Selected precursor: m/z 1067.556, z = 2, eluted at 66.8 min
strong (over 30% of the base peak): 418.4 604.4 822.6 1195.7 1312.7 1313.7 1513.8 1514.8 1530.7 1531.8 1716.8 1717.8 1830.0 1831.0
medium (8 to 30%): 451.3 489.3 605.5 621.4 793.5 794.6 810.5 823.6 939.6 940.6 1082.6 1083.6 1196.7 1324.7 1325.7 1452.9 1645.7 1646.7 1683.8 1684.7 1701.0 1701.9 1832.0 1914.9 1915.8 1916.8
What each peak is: y(1) +K(itraq8) at 451.3; y(4) +QC(cam)A at 810.5; y(5) +E at 939.6; y(8) +PYI at 1312.7; y(9) +W(diox) at 1530.7; y(10) +D at 1645.7; y(11) +A at 1716.8; b(1) +(itraq8)-L at 418.4; b(2) +A at 489.3; b(3) +D at 604.4; b(4) +W(diox) at 822.6; b(6) +PY at 1082.6; b(7) +I at 1195.7; b(8) +E at 1324.7; b(9) +Q at 1452.9; b(11) +C(cam)A at 1683.8; y(4)-NH3 at 793.5; y(9)-NH3 at 1513.8; a(4) at 794.6; b(3) iso1 at 605.5; y(5) iso1 at 940.6; b(6) iso1 at 1083.6; b(7) iso1 at 1196.7; y(8) iso1 at 1313.7; b(8) iso1 at 1325.7; y(9)-NH3 iso1 at 1514.8; y(9) iso1 at 1531.8; y(10) iso1 at 1646.7; b(11) iso1 at 1684.7; y(11) iso1 at 1717.8
Proposed peptide: (itraq8)-LADW(diox)PYIEQC(cam)AK(itraq8) [0.90]
Molecular formula: C82[13C]14H148N22[15N]2O28S
Calculated monoisotopic mass: 2133.1026 Da
Protein match: tRNA-dihydrouridine(47) synthase [NAD(P)(+)]-like (Dus3l, Q3KRC5)
Precursor neutral mass: 2133.097 Da
Order not shown by the fragments: P5-Y6, C10-A11

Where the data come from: Source species: Rattus rattus. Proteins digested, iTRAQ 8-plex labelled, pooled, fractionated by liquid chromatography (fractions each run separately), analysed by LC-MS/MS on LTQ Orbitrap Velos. Conditions of this sample: material: INS-1E insulinoma cells; strain: INS-1E. Protein digestion was performed with trypsin. The instrument in this experiment was LTQ Orbitrap Velos; ions were fragmented by CID. Fragments were measured at unit resolution, so match them within 0.5 m/z.